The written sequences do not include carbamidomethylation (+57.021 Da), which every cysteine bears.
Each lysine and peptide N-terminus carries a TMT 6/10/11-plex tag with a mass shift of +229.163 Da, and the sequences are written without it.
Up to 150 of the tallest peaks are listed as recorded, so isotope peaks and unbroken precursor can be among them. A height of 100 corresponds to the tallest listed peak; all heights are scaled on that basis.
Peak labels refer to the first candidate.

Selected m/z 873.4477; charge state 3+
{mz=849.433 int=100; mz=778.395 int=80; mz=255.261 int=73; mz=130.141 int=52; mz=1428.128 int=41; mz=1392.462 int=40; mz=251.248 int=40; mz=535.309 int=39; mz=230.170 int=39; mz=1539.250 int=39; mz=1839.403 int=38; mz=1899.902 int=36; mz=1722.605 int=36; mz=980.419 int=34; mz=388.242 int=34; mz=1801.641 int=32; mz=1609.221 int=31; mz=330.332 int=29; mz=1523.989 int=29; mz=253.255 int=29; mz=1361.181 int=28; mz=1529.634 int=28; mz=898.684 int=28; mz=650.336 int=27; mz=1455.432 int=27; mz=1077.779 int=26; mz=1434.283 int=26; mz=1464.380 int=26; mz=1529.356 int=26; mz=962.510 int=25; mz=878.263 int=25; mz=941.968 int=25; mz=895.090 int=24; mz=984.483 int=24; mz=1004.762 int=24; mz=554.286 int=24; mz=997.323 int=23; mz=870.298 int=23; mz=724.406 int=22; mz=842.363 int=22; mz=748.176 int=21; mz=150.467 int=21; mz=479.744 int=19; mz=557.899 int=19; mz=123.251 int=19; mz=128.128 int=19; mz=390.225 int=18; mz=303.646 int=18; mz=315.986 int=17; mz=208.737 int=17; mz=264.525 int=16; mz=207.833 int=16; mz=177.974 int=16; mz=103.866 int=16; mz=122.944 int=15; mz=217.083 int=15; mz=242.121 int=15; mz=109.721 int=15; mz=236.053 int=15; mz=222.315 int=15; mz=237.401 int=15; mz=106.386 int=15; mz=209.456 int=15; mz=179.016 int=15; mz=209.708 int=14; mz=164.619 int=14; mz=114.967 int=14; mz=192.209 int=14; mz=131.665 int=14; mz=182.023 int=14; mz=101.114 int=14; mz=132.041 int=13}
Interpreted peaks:
m/z 128.128: tag reporter
m/z 130.141: tag reporter
m/z 230.170: whole tag
m/z 388.242: b_2
m/z 535.309: b_3
m/z 650.336: b_4
m/z 778.395: b_5
m/z 849.433: b_6
m/z 962.510: b_7
m/z 984.483: y_6
Shortlist:
* SAFDQAITELDTLNEDSYK: 0.90
Modified residues: only the fixed ones; Molecular formula: C109[13C]8H182N24[15N]2O41; Cleavages seen: 7 of 18; Protein: 14-3-3 protein epsilon (MGAL_10B065428, A0A8B6HI14); Protein's organism: Mytilus galloprovincialis; Residues whose order the peaks leave open: S1-A2, T8-L13, N14-K19

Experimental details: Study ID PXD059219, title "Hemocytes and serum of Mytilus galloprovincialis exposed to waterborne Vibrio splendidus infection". Source species: Mytilus galloprovincialis. Recorded for this sample: run type: fraction series; material: hemocytes; tmt mix: 5 control and 5 Vibrio splendidus infected pools; fraction: high pH fraction 4. The protease used was trypsin. The data come from LTQ Orbitrap Elite.